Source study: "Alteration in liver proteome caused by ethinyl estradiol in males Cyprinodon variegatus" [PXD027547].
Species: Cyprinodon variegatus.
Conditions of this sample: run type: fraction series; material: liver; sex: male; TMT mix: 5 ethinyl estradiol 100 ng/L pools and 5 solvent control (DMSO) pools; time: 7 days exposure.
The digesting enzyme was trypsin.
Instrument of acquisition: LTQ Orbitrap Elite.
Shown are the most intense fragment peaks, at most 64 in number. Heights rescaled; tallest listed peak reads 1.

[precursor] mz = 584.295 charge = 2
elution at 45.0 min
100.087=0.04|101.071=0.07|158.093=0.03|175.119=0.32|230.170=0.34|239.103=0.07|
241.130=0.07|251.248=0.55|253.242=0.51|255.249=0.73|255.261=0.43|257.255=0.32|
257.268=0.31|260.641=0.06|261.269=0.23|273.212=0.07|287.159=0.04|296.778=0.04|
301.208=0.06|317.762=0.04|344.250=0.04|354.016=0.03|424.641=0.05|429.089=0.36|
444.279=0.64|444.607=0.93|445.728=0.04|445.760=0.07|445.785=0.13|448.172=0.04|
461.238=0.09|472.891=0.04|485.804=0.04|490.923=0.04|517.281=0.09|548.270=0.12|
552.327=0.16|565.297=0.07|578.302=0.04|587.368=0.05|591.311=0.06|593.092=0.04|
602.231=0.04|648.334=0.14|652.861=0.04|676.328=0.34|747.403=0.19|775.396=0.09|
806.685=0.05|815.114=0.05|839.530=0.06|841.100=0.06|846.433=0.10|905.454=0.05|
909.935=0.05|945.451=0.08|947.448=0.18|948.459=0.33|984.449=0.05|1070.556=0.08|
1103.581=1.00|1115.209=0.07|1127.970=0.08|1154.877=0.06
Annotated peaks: b(4) at 676.328; cleaved tag at 230.170; y(1) at 175.119; a(5) at 747.403; a(4) at 648.334; b(3) at 548.270; b(6) at 846.433; b(2) at 461.238; b(5) at 775.396; imm. Q at 101.071; a(1) at 273.212; b(1) at 301.208; y(1)-NH3 at 158.093
Call: [TMT6plex]-AC[Carbamidomethyl]SQVAM[Oxidation]R
Certainty: fairly high, 90%
Modifications: a TMT 6/10/11-plex tag on the N-terminus, carbamidomethylation on C2 and oxidation on M7; Molecular formula: C43[13C]4H83N14[15N]O15S2; Monoisotopic mass: 1166.5739 Da; Explained intensity: 18%; Measured neutral mass: 1166.575 Da